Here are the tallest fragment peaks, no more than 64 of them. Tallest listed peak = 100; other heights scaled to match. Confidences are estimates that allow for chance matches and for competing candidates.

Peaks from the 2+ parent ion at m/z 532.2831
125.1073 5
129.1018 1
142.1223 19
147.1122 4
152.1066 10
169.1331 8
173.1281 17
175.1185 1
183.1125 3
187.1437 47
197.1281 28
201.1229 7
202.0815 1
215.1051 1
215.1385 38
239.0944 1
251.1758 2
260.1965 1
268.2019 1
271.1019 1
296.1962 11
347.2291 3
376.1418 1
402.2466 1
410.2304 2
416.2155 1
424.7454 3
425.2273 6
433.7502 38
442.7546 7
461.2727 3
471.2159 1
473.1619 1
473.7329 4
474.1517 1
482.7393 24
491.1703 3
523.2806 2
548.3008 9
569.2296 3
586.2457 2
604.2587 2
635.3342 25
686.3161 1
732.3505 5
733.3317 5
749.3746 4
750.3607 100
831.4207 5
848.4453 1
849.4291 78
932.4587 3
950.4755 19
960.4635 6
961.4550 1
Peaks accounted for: y1+ +K = 147.1122 | y2+ +I = 260.1965 | y3+ +S = 347.2291 | y4+ +N = 461.2727 | y5+ +S = 548.3008 | y6+ +S = 635.3342 | y7+ +N[Deamidated] = 750.3607 | y8+ +V = 849.4291 | y9+ +T = 950.4755 | b2+ +LT = 215.1385 | y1-H2O+ = 129.1018 | y7-H2O+ = 732.3505 | y7-NH3+ = 733.3317 | y8-H2O+ = 831.4207 | y8-H2O++ = 416.2155 | y9-H2O+ = 932.4587 | b2-H2O+ = 197.1281 | b3-H2O+ = 296.1962 | a2+ = 187.1437 | precursor-H2O++ = 523.2806 | int TV-CO = 173.1281 | int TV-H2O = 183.1125 | int TV = 201.1229 | int SN = 202.0815
Matches: {"LTVN[Deamidated]SSNSIK": "99%"}
PTMs: deamidation on N4 | Elemental formula: C44H78N12O18 | Theoretical neutral mass: 1062.5557 Da | Explained intensity: 72% | Bond coverage: 9 of 9 | Source protein: Neural cell adhesion molecule L1-like protein (CHL1, O00533) | Protein's organism: Homo sapiens

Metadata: Sample origin: Homo sapiens. The protease here was trypsin. These are HCD spectra.